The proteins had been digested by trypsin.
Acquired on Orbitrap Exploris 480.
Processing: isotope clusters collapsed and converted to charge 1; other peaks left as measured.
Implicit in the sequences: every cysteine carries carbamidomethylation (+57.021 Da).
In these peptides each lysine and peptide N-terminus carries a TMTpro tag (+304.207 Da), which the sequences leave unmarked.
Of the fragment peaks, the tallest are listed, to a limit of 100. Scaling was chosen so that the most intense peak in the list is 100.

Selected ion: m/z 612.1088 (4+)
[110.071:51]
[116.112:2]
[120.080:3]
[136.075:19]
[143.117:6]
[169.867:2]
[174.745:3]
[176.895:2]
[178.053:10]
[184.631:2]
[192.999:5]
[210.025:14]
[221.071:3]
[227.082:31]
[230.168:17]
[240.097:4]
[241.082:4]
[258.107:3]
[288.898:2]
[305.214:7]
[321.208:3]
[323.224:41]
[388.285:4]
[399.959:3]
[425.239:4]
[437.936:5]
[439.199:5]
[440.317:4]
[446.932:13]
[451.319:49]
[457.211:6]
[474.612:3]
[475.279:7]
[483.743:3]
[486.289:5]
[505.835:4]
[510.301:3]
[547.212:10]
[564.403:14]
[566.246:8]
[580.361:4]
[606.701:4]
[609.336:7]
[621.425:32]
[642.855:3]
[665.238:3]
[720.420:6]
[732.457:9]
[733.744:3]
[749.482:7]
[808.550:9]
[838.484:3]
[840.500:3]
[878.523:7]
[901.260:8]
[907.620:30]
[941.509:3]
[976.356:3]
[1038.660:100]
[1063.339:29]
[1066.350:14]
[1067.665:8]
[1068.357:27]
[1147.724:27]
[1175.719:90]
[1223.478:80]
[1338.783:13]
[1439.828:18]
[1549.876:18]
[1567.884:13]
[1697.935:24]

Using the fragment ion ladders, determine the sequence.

Precursor: m/z 612.1088; charge: 4+; neutral mass: 2444.406 Da.

The y ladder begins at 19.018 (water plus a proton) and is read from the C-terminus:
y1 451.319: +432.301 = K(+304.21)
y2 564.403: +113.084 = L/I
y3 621.425: +57.022 = G
y4 749.482: +128.057 = Q
y5 878.523: +129.041 = E
Between the last y ion and the whole peptide (MH+): 1566.89 = a gap that this step does not resolve

b series, N-terminal residue first, counted from a proton (1.007):
b2 808.550: +807.543 = tentatively A + K(+304.21), after taking off the terminal +304.21, order unknown
b3 907.620: +99.070 = V
b4 1038.660: +131.040 = M
b5 1175.719: +137.059 = H
b6 1338.783: +163.064 = Y
b7 1439.828: +101.045 = T
b8 1567.884: +128.056 = Q

These steps get as far as <gap 807.543>VMHYTQEQGLK, leaving the gaps open. Any L could be I.

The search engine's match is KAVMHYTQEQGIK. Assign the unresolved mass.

807.543 Da is [TMTpro]-K[TMTpro]A, whose residues add up to 807.546.
Calculated mass 2444.403 Da; observed 2444.406 Da.

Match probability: 0.99
Fragment assignments: y1+ (451.319), y2+ (564.403), y3+ (621.425), y4+ (749.482), y5+ (878.523), b2+ (808.550), b3+ (907.620), b4+ (1038.660), b5+ (1175.719), b6+ (1338.783), b6+++ (446.932), b7+ (1439.828), b7++ (720.420), b8+ (1567.884), b11++ (941.509), y4-NH3+ (732.457), b8-H2O+ (1549.876), a5+ (1147.724), int. QE-H2O (240.097), int. QE (258.107), imm(H) (110.071), imm(Y) (136.075), whole tag (305.214)